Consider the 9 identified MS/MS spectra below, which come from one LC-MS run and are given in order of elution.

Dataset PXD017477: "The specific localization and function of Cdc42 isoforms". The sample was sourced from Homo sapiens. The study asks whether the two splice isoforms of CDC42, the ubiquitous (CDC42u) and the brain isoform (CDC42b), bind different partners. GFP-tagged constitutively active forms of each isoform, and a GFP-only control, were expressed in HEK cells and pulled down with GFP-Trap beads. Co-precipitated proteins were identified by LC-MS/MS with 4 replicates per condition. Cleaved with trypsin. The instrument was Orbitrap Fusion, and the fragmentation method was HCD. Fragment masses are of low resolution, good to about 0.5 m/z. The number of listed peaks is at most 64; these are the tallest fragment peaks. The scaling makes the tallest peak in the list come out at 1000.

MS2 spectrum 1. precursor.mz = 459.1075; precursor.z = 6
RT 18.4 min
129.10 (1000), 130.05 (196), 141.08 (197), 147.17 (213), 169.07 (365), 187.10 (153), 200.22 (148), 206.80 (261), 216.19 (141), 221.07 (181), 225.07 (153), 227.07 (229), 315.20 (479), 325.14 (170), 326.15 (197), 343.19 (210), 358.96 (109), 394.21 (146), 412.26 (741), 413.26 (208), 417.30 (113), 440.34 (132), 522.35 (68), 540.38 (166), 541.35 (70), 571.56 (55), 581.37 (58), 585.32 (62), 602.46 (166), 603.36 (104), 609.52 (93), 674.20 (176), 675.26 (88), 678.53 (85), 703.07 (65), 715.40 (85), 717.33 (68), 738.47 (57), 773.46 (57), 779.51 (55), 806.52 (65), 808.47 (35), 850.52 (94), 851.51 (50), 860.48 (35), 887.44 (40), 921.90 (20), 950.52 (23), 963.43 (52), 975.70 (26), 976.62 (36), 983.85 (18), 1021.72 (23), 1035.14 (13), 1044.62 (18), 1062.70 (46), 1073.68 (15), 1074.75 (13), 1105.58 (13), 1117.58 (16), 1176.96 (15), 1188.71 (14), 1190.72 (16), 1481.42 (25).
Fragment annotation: y1 = 147.17, y3 = 315.20, y4 = 412.26, y4++ = 206.80, y6 = 540.38, y10 = 850.52, y14++ = 609.52, y17++ = 773.46, b3 = 343.19, b4 = 440.34, b4++ = 221.07, b14++ = 703.07, b19++ = 950.52, y1-H2O = 129.10, y2-H2O = 200.22, y4-H2O = 394.21, b2-NH3 = 227.07, b3-NH3 = 326.15, a2 = 216.19, b3-H2O or b6-H2O++ = 325.14, y4 13C = 413.26, y6 13C = 541.35, y10 13C = 851.51
Peptide: KDVPVKKPAGPSISKPAAKPAAAGAPPAK, 0.90
PTMs: none
Explained intensity: 63%
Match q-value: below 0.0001

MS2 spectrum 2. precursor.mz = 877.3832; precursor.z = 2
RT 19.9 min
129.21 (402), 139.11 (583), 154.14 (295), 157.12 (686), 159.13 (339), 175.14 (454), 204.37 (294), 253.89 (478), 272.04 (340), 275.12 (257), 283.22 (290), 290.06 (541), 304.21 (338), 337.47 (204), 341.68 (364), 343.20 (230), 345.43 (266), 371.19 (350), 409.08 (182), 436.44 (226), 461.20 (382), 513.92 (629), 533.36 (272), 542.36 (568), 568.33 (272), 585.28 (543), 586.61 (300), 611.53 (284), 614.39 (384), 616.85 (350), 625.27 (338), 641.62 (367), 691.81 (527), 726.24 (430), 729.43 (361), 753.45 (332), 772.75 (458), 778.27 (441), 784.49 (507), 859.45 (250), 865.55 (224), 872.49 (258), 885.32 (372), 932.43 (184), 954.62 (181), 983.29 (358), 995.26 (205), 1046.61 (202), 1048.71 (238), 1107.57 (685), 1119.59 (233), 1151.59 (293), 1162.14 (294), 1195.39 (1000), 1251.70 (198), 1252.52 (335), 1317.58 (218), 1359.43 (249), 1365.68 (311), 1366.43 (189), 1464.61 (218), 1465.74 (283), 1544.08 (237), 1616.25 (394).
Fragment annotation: y2 = 304.21, y7 = 778.27, y10 = 1107.57, y12 = 1251.70, y13 = 1365.68, y14 = 1464.61, b3 = 290.06, y1-H2O = 157.12, b3-H2O = 272.04, b4-H2O = 371.19, b6-H2O = 542.36, y1 or a2 = 175.14
Peptide: MASVNGSSQNCVSGQER, 0.90

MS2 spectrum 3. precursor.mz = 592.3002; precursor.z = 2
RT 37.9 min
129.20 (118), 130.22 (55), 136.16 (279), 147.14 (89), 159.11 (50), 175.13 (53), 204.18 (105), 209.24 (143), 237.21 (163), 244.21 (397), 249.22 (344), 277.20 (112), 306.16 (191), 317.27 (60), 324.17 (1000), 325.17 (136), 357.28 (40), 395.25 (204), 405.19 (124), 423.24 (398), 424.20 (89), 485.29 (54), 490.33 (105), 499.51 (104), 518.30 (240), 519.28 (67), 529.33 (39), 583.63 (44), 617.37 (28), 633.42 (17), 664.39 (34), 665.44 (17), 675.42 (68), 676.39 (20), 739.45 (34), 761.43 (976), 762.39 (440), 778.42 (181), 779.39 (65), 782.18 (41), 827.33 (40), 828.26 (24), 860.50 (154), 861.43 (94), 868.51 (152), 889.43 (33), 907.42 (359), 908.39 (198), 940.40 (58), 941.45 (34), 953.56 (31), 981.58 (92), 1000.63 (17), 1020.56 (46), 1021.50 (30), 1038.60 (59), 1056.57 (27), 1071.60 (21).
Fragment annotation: y1 = 147.14, y2 = 244.21, y3 = 357.28, y6 = 664.39, y7 = 761.43, y8 = 860.50, y9++ = 499.51, b3 = 324.17, b4 = 423.24, b8 = 827.33, b9 = 940.40, y1-H2O = 129.20, b3-H2O = 306.16, b4-H2O = 405.19, a2 = 159.11, a4 = 395.25, b4 13C = 424.20, y6 13C = 665.44, y7 13C = 762.39, b8 13C = 828.26, y8 13C = 861.43, b9 13C = 941.45
Peptide: GEHVPGFCLPK, 0.90

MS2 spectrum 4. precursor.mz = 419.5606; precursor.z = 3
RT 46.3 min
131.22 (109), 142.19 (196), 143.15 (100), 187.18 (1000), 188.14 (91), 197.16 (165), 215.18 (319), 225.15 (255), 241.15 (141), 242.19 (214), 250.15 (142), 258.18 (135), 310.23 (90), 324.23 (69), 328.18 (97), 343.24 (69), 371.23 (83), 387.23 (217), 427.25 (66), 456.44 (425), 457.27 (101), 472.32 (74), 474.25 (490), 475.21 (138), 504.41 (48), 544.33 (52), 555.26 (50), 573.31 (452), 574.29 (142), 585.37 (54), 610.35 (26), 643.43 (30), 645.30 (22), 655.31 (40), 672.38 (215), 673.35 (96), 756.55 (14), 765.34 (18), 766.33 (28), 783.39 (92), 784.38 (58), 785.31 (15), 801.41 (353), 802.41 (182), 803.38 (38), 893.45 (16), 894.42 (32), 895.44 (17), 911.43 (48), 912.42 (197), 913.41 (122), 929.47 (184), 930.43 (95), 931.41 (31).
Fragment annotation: y2 = 250.15, y3 = 387.23, y4 = 474.25, y5 = 573.31, y6 = 672.38, y6+++ = 225.15, y7 = 801.41, y8 = 929.47, b2 = 215.18, b5 = 585.37, b9++ = 504.41, y5-H2O = 555.26, y6-NH3 = 655.31, y8-H2O = 911.43, y8-NH3 = 912.42, b2-H2O = 197.16, b3-H2O = 310.23, a2 = 187.18, b4 or y8-H2O++ = 456.44, b7 or y7-H2O = 783.39, y4 13C = 475.21, y5 13C = 574.29, y6 13C = 673.35, y7 13C = 802.41, y8-NH3 13C = 913.41, y8 13C = 930.43
Peptide: ITLQEVVSHCK, 0.90

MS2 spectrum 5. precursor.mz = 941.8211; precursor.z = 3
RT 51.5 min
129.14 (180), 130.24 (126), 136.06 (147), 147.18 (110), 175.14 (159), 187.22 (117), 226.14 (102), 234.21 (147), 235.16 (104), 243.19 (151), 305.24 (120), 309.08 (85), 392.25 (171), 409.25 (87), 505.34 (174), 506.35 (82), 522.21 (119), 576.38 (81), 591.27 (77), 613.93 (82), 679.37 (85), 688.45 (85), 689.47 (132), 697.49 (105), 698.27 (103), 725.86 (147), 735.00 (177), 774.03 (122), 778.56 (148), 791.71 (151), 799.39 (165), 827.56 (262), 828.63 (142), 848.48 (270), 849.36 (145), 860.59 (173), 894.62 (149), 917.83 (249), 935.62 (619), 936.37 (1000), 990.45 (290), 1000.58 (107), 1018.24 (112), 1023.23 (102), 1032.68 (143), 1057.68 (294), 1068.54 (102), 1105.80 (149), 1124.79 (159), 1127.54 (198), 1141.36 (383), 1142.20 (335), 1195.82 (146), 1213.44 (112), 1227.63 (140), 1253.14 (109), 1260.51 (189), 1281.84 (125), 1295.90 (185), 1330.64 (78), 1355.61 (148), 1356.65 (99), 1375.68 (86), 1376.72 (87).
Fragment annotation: y1 = 147.18, y2 = 234.21, y3 = 305.24, y5 = 505.34, y6 = 576.38, y7 = 689.47, y10 = 990.45, y11 = 1127.54, y12++ = 613.93, b10 = 1227.63, b17++ = 1032.68, b19++ = 1124.79, b20+++ = 774.03, b21++ = 1195.82, b23++ = 1295.90, b12-H2O++ or y14-H2O++ = 725.86, y14++ or b12++ = 735.00, b13++ or y15++ = 799.39, y13 or b11 = 1355.61, p-H2O+++ = 935.62
Peptide: TLQQEREDLNKLEVHTEALAAEASK, 0.99
PTMs: none
Explained intensity: 32%
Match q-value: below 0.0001

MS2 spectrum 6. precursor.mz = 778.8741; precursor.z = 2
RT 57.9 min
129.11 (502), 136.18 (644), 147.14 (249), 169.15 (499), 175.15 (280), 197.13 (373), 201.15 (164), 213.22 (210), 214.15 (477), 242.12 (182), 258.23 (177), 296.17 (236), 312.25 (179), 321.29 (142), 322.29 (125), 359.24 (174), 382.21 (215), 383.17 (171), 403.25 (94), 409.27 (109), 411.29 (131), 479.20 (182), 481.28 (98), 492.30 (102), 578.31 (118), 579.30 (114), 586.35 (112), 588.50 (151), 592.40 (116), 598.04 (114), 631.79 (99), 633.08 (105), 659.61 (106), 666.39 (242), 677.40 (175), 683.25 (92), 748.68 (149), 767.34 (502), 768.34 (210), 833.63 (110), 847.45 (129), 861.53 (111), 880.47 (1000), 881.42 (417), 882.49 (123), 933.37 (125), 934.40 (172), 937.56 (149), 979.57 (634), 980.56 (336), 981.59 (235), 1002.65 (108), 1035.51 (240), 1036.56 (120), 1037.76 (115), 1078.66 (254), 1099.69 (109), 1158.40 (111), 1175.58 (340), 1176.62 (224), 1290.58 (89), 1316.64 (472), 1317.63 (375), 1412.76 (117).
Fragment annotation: y1 = 175.15, y5 = 666.39, y6 = 767.34, y7 = 880.47, y8 = 979.57, y9 = 1078.66, y10 = 1175.58, y10++ = 588.50, y11 = 1290.58, b3 = 382.21, b4 = 479.20, b5 = 578.31, b6 = 677.40, y6 13C = 768.34, y7 13C = 881.42, y8 13C = 980.56, y10 13C = 1176.62
Peptide: YCDPVVLTYQAER, 0.90

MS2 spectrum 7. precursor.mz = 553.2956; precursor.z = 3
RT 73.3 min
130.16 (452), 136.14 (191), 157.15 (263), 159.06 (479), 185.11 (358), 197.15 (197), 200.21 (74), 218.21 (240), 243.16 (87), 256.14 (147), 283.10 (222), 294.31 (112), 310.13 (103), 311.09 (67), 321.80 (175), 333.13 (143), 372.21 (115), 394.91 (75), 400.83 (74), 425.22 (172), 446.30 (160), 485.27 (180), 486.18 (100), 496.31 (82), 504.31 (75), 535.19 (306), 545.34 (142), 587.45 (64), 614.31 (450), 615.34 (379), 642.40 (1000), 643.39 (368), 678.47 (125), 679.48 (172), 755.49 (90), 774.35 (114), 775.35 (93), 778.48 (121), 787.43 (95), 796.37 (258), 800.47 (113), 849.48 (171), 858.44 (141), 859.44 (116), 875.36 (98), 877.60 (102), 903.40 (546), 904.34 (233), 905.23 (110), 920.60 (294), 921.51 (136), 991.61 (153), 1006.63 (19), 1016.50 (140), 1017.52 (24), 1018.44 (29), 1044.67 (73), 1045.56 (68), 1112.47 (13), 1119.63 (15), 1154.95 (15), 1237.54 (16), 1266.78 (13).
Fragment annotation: y2 = 218.21, y3 = 333.13, y4 = 446.30, y5 = 545.34, y6 = 642.40, y6++ = 321.80, y7 = 755.49, y8 = 858.44, y9 = 1044.67, y10++ = 587.45, b2++ = 136.14, b3 = 372.21, b4 = 485.27, b5 = 614.31, b6 = 800.47, b6++ = 400.83, b7 = 903.40, b8 = 1016.50, y2-H2O = 200.21, a2 or b4++ = 243.16, imm W = 159.06, y6 13C = 643.39, b7 13C = 904.34, b8 13C = 1017.52
Peptide: RNTLEWCLPVIDAK, 0.90

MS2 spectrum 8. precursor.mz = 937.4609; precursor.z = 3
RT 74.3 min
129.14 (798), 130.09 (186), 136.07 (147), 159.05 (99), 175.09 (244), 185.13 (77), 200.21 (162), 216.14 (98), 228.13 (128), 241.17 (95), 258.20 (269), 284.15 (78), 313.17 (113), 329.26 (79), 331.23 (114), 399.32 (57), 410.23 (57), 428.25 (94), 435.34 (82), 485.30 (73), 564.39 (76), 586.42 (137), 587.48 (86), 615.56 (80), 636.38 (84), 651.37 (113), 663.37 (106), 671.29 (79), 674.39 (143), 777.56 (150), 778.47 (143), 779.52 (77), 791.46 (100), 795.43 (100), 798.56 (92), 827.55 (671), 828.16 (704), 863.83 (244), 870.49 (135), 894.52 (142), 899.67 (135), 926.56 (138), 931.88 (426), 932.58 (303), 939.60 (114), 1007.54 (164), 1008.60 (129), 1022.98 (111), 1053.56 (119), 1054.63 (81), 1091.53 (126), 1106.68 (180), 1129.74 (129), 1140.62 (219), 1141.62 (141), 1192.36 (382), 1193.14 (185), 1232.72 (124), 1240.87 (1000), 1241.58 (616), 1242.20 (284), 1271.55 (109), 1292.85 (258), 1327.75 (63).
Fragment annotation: y1 = 175.09, y3 = 435.34, y4 = 564.39, y5 = 663.37, y6 = 791.46, y8 = 1053.56, y9 = 1140.62, y10 = 1271.55, y10++ = 636.38, y20++ = 1192.36, y20+++ = 795.43, y21++ = 1240.87, b3 = 331.23, b4 = 428.25, b2-H2O = 185.13, b3-H2O = 313.17, b4-H2O = 410.23, b16-H2O++ or y22+++ = 870.49, p-H2O+++ = 931.88, imm W = 159.05, y8 13C = 1054.63, y9 13C = 1141.62
Peptide: DSKPPGNLKECSPWMSDFKVEFLR, 0.90

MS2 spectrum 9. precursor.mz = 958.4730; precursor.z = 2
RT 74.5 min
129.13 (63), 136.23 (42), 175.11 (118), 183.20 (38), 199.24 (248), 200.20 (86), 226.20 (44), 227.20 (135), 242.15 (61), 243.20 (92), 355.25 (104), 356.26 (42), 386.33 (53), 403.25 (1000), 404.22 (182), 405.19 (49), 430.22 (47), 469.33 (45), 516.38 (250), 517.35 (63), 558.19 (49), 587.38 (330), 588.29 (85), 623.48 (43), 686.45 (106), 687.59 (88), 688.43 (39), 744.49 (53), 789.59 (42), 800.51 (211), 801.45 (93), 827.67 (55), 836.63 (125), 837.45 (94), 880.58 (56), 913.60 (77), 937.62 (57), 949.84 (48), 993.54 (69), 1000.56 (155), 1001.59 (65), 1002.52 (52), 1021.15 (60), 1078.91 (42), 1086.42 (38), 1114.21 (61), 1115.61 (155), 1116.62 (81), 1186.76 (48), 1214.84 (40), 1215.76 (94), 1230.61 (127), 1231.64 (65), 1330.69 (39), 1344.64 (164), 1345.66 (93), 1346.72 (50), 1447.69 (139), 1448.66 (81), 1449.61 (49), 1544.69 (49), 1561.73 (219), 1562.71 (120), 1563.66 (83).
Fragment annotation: y1 = 175.11, y3 = 403.25, y4 = 516.38, y5 = 587.38, y6 = 686.45, y7 = 800.51, y8 = 913.60, y9 = 1000.56, y10 = 1115.61, y12 = 1344.64, y13 = 1447.69, y14 = 1561.73, b2 = 227.20, b3 = 355.25, b4 = 469.33, y3-NH3 = 386.33, y14-NH3 = 1544.69, y15-H2O++ = 836.63, a2 = 199.24, y11 or b11 = 1230.61, y3 13C = 404.22, y4 13C = 517.35, y5 13C = 588.29, y9 13C = 1001.59, y12 13C = 1345.66, y13 13C = 1448.66, y14 13C = 1562.71
Peptide: LLQNCNDDSLNVALPMR, 0.90